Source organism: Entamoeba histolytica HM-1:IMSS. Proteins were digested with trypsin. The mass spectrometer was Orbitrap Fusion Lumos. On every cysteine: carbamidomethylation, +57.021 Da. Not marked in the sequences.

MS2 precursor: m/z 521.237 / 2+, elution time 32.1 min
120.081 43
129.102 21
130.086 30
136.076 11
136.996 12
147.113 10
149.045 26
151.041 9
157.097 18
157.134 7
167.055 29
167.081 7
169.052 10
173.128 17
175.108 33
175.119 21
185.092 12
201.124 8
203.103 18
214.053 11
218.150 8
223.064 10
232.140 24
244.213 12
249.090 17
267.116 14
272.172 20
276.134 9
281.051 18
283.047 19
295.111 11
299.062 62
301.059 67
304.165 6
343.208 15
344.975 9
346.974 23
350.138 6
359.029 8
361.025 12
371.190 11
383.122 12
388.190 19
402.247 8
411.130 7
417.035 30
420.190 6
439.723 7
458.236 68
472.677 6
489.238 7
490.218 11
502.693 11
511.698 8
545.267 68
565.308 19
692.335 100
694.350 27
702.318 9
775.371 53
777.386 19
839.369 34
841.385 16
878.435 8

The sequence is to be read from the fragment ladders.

Precursor neutral mass is 1040.459 Da (m/z 521.237, charge state 2+).

y series, read from the C-terminus, beginning at water plus a proton (19.018):
y1 175.119: +156.101 = R
y2 232.140: +57.021 = G
y4 458.236: +226.096 = a mass that would fit E + P
y5 545.267: +87.031 = S
y6 692.335: +147.068 = F
y7 839.369: +147.034 = M(+15.99)
The whole peptide (MH+) lies 202.10 above the last y ion, matching a mass that would fit T + T

b ladder as read from the N-terminus, with a proton (1.007) as the base:
b2 203.103: +202.096 = a mass that would fit A + M, or T + T
b3 350.138: +147.035 = M(+15.99)

From these steps alone: {202.096}M[+15.9949]FS{226.096}GR.

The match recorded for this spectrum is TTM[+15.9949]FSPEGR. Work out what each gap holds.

Gap 202.096 -> TT (202.095)
Gap 226.096 -> PE (226.095)
Calculated mass 1040.460 Da; observed 1040.459 Da.

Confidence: 0.99
Assigned peaks: 120.081 -> imm F, 175.108 -> a2, 175.119 -> y1, 185.092 -> b2-H2O, 203.103 -> b2, 232.140 -> y2, 350.138 -> b3, 388.190 -> y7-CH4SO++, 420.190 -> y7++, 458.236 -> y4, 489.238 -> parent-CH4SO++, 545.267 -> y5, 692.335 -> y6, 775.371 -> y7-CH4SO, 839.369 -> y7